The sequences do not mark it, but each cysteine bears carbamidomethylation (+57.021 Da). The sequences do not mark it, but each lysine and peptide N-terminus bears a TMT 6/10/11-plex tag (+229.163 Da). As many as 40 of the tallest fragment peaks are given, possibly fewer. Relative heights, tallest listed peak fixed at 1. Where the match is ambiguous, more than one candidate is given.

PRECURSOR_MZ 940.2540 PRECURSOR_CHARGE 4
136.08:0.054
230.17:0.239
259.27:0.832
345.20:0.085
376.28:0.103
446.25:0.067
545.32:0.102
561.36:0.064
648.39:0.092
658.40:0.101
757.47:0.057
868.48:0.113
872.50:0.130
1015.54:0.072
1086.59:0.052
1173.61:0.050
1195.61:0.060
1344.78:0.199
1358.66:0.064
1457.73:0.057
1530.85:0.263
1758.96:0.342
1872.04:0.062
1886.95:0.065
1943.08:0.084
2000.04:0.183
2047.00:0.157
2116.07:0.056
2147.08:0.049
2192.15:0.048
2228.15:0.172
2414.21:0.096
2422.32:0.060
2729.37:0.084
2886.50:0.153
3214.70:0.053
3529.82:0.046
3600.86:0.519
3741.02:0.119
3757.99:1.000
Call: unassigned

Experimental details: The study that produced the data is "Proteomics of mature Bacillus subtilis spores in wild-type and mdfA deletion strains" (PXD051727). Organism of origin: Bacillus subtilis PY79. Sample details: strain: PY79; material: mature spores; extract: high pH reversed-phase peptide fraction; fraction: 5. Cleavage enzyme: trypsin. The instrument in this experiment was Orbitrap Fusion.